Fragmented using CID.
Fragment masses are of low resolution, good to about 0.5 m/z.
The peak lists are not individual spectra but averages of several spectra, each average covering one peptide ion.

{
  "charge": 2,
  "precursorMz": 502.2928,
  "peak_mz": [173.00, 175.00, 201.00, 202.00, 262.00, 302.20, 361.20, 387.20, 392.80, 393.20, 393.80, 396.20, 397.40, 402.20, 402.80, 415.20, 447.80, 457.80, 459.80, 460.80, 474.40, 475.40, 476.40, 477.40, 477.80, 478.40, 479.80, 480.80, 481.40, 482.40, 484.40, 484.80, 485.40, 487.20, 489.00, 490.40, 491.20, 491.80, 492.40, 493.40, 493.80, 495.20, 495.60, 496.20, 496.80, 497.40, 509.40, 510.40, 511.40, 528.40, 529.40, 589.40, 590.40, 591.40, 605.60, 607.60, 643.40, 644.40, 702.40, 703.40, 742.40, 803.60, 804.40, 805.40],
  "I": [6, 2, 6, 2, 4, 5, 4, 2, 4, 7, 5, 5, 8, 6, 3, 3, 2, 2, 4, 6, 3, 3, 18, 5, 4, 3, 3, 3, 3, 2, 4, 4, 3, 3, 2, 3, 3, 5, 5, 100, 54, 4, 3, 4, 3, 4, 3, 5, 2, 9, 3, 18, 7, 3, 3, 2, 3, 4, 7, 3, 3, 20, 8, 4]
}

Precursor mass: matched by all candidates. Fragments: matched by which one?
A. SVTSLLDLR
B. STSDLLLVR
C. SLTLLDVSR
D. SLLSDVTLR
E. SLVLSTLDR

C, which is SLTLLDVSR.

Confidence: very high
Annotation: [(302.20, "b3"), (361.20, "y3"), (476.40, "y4"), (477.40, "y4 isotope"), (493.40, "p-H2O++"), (510.40, "b5-H2O"), (511.40, "b5-H2O isotope"), (528.40, "b5"), (529.40, "b5 isotope"), (589.40, "y5"), (590.40, "y5 isotope"), (643.40, "b6"), (702.40, "y6"), (703.40, "y6 isotope"), (742.40, "b7"), (803.60, "y7"), (804.40, "y7 isotope")]